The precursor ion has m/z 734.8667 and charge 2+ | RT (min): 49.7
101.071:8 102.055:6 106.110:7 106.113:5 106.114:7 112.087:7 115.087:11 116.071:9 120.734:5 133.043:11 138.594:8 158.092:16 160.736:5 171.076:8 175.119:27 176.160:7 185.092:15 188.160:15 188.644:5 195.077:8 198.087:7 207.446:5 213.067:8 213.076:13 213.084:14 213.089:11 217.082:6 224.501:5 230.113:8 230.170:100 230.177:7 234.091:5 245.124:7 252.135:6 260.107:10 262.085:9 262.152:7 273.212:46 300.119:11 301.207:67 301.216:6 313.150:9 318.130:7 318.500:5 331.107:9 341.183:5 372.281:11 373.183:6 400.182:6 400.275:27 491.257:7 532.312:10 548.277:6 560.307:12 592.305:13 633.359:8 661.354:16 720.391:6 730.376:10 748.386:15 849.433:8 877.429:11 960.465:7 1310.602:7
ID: [+229.1629]-AVC[+57.0215]TSETTQSR
P(correct): 99%
Molecular formula: C55[13C]4H102N17[15N]O23S; Calculated monoisotopic mass: 1467.7190 Da; Error: -0.1 ppm; Share of listed intensity explained: 68%; Cleavages seen: 9 of 10; Neutral mass: 1467.719 Da
Fragment annotation: 101.071 = immonium Q; 102.055 = immonium E; 112.087 = immonium R-NH3; 133.043 = immonium C(cam); 158.092 = y1-NH3; 175.119 = y1; 217.082 = int SE; 230.113 = int TQ; 230.170 = tag ion; 234.091 = int C[+57.0215]T-CO; 245.124 = y2-NH3; 260.107 = int VC[+57.0215]; 262.085 = int C[+57.0215]T; 262.152 = y2; 273.212 = a1; 300.119 = int TSE-H2O; 301.207 = b1; 318.130 = int TSE; 372.281 = a2; 373.183 = y3-NH3; 400.275 = b2; 491.257 = y4; 532.312 = a3; 560.307 = b3; 592.305 = y5; 633.359 = a4; 661.354 = b4; 720.391 = a5; 730.376 = b5-H2O; 748.386 = b5; 849.433 = a6; 877.429 = b6; 960.465 = b7-H2O

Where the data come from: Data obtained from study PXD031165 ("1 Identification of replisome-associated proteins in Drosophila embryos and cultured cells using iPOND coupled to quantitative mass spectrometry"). Species: Drosophila melanogaster. The sample: material: whole embryos; time: 3-5 h after egg laying (post-MZT); extract: iPOND streptavidin pull-down of EdU-labelled nascent chromatin; multiplexed conditions: EdU pulse and thymidine chase replicates. Cleaved with trypsin. Dissociation method: HCD.